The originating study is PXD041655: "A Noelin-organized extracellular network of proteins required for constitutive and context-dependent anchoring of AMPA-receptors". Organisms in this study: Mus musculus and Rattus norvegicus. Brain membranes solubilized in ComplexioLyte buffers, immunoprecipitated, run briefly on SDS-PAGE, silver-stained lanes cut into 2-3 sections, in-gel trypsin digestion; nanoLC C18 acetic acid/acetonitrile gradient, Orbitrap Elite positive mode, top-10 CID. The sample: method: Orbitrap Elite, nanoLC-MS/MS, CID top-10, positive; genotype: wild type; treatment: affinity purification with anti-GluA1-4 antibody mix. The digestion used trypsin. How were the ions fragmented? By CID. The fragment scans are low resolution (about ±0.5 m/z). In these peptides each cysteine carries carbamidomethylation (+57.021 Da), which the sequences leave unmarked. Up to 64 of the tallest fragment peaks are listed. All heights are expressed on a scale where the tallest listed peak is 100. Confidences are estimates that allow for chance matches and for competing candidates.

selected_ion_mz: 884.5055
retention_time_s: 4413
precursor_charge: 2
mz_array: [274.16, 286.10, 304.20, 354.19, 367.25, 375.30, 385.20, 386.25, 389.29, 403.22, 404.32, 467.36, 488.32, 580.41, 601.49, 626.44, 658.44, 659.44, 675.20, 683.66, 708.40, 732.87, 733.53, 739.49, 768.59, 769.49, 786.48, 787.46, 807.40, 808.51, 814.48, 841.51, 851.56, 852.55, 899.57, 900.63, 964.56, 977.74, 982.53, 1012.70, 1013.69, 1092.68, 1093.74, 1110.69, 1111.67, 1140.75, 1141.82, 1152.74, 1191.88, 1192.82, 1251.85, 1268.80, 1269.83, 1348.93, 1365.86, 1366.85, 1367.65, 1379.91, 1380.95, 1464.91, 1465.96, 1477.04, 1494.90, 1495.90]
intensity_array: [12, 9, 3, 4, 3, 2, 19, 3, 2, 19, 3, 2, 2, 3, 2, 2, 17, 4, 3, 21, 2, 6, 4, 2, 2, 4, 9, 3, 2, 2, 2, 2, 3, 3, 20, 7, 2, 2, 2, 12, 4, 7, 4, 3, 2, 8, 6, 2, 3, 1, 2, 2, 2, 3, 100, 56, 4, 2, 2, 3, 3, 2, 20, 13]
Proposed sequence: (+27.99)-FKVPQQILQGLVDVR - likely; FK(+27.99)VPQQILQGLVDVR - long shot
Identified fragments for the first candidate: 274.16 (y2); 286.10 (b2-H2O); 304.20 (b2); 375.30 (a3); 385.20 (b3-H2O); 389.29 (y3); 403.22 (b3); 404.32 (b3 isotope); 488.32 (y4); 601.49 (y5); 658.44 (y6); 659.44 (y6 isotope); 683.66 (y12++); 769.49 (y7-NH3); 786.48 (y7); 787.46 (y7 isotope); 841.51 (a7); 851.56 (b7-H2O); 852.55 (b7-NH3); 899.57 (y8); 900.63 (y8 isotope); 964.56 (b8-H2O); 982.53 (b8); 1012.70 (y9); 1013.69 (y9 isotope); 1092.68 (b9-H2O); 1110.69 (b9); 1111.67 (b9 isotope); 1140.75 (y10); 1141.82 (y10 isotope); 1348.93 (y12-NH3); 1365.86 (y12); 1366.85 (y12 isotope); 1379.91 (b12); 1464.91 (y13); 1494.90 (b13); 1495.90 (b13 isotope)